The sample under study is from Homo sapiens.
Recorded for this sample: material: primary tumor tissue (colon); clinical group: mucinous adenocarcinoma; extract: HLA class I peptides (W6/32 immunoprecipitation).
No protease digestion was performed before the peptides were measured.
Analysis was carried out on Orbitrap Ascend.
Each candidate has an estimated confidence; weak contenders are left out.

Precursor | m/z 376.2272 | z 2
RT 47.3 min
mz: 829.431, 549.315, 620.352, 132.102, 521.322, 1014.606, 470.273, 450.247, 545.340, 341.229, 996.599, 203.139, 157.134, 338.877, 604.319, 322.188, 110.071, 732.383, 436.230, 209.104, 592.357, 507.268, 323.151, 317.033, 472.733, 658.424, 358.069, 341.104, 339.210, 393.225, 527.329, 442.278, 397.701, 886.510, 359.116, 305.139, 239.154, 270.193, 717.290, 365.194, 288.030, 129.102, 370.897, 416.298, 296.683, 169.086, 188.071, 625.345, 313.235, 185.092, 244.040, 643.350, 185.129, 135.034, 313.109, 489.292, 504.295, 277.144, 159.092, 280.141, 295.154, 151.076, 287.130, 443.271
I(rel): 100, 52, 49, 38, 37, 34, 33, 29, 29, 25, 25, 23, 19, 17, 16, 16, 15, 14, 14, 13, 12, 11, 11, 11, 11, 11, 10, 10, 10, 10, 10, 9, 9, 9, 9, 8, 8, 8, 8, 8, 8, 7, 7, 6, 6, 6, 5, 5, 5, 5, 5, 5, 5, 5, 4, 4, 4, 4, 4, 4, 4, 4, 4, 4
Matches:
1. LAHAGVAL [high, 90%]
Molecular formula: C34H58N10O9
Precursor error: +1.4 ppm
Intensity explained: 35%
Source protein: Mitogen-activated protein kinase kinase kinase 14 (MAP3K14, Q99558)
Position in protein: 154-161
Taxon: Homo sapiens
Neutral mass: 750.440 Da
Residues whose order the peaks leave open: L1-A2
Assigned peaks: 549.315 b6, 620.352 b7, 132.102 y1, 521.322 a6, 450.247 b5, 203.139 y2, 157.134 a2, 322.188 b3, 110.071 imm. H, 592.357 a7, 393.225 b4, 365.194 internal HAGV, 185.129 b2, 280.141 internal AHA
Probably co-isolated: RLAELERKL (3+), giving 270.193 b2, 341.229 b3, 416.298 y3, 470.273 b4, 545.340 y4, 658.424 y5, 996.599 b8